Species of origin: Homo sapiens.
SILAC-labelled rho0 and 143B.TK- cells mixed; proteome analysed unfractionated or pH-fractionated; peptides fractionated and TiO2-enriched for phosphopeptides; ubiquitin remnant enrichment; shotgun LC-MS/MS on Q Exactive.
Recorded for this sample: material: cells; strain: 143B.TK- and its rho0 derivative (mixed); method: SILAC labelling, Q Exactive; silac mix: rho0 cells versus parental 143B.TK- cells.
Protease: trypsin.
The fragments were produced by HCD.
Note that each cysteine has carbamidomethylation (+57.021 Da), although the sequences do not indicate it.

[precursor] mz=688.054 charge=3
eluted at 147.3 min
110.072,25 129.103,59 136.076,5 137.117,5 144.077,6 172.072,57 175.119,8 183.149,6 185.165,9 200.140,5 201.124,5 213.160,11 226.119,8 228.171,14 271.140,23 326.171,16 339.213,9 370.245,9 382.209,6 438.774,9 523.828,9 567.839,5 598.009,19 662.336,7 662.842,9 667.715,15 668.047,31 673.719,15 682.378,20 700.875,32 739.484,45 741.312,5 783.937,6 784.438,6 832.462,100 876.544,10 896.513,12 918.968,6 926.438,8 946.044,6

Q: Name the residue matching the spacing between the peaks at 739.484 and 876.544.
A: The residue matching the gap of 137.060 is histidine (H), residue mass 137.059.

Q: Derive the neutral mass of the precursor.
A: 2061.140 Da, i.e. (m/z − 1.00728) × 3.

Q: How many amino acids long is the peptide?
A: A total of 17 residues.

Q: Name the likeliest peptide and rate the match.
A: (+43.01)-QVKPYVEEGLHPQIIIR
Match probability: 0.99

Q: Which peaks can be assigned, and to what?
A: 175.119: y1, 739.484: y6, 370.245: y6++, 876.544: y7, 438.774: y7++, 523.828: y9++, 783.937: y13++, 832.462: y14++, 896.513: y15++, 598.009: y15+++, 946.044: y16++, 172.072: b1, 271.140: b2, 662.336: b11++, 382.209: b3-NH3, 144.077: a1, 682.378: p-NH3+++, 226.119: int PQ, 228.171: int VK, 110.072: Imm-H, 136.076: Imm-Y, 662.842: b11++ isotope, 784.438: y13++ isotope